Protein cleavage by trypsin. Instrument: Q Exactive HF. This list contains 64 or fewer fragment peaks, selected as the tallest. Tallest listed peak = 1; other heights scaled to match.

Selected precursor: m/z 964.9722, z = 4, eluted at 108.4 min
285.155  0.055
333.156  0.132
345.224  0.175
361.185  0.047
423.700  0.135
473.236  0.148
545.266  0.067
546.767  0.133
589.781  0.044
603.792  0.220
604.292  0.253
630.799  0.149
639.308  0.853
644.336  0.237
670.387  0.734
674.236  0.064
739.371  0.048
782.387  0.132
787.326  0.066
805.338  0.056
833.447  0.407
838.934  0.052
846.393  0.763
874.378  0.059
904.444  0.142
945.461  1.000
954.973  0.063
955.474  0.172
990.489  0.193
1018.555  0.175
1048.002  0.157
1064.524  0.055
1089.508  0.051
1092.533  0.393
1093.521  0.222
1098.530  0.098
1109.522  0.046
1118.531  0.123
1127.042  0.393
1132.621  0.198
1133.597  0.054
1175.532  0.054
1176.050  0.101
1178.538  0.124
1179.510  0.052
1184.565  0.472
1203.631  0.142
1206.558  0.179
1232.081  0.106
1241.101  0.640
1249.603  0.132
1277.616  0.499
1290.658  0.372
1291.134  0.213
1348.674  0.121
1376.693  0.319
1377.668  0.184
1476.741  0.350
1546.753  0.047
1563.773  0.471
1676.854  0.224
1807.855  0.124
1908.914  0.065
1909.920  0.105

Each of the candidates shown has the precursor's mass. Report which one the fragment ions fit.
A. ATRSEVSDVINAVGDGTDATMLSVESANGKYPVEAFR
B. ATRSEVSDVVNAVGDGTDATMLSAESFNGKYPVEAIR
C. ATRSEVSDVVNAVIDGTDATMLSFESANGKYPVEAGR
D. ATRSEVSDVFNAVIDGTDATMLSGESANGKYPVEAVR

D, namely ATRSEVSDVFNAVIDGTDATMLSGESANGKYPVEAVR. Tally of matched b and y ions: 7 for A, 7 for B, 9 for C and 34 for D.

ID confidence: secure, 99%
Interpreted peaks: 945.461 = b9, 639.308 = b12++, 846.393 = b8, 670.387 = y6, 1241.101 = y24++, 1277.616 = b12, 1184.565 = y23++, 1563.773 = y15, 833.447 = y7, 1092.533 = b10, 1127.042 = y22++, 1290.658 = y12, 1476.741 = y14, 1376.693 = b13, 604.292 = b11++ isotope, 644.336 = b6, 1676.854 = y16, 603.792 = b11++, 1132.621 = y10, 990.489 = y19++, 1206.558 = b11, 345.224 = y3, 1018.555 = y9, 1048.002 = y20++, 630.799 = b12-NH3++, 473.236 = b9++, 904.444 = y17++, 1203.631 = y11, 423.700 = b8++, 546.767 = b10++, 333.156 = FNA internal, 782.387 = y15++, 1118.531 = y22-NH3++, 1348.674 = a13, 1232.081 = y24-H2O++, 1909.920 = y18 isotope, 1176.050 = y23-NH3++, 1098.530 = y21++, 545.266 = b5, 1908.914 = y18, 954.973 = y18++, 285.155 = NAV internal, 1175.532 = y23-H2O++, 838.934 = y16++, 1089.508 = y21-H2O++, 361.185 = VFN internal, 1546.753 = y15-NH3